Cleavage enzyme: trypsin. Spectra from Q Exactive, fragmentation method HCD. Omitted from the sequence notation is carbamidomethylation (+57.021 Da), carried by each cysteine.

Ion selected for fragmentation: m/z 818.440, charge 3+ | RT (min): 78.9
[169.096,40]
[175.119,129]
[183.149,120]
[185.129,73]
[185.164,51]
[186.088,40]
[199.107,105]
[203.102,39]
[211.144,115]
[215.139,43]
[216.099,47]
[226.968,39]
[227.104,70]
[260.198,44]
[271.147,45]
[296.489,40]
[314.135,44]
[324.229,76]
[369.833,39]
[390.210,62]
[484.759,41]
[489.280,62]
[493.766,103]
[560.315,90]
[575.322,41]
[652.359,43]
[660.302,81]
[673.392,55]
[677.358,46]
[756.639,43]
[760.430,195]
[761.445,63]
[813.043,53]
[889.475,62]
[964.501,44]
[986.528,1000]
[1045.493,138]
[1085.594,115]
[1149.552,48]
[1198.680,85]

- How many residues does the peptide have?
  The peptide is 24 residues long.

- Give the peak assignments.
  175.12: y1 | 183.15: PL-28 internal | 185.13: b2 | 186.09: GQ internal | 199.11: PE-28 internal | 211.14: PL internal | 216.10: SQ internal | 227.10: PE internal | 314.14: PES internal | 324.23: PLL internal | 390.21: y3 | 484.76: y9-18^2 | 489.28: y4 | 493.77: y9^2 | 560.32: y5 | 660.30: b7 | 673.39: y6 | 760.43: y7 | 889.48: y8 | 986.53: y9 | 1045.49: b11 | 1085.59: y10 | 1198.68: y11

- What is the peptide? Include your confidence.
  IAMASEGLSGQPLLVPESLAVSQR
Estimated probability: 99%

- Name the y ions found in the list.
  y1, y3, y4, y5, y6, y7, y8, y9, y10 and y11.

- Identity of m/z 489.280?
  m/z 489.280 is labelled y4, which refers to the last 4 residues (VSQR), charge 1+.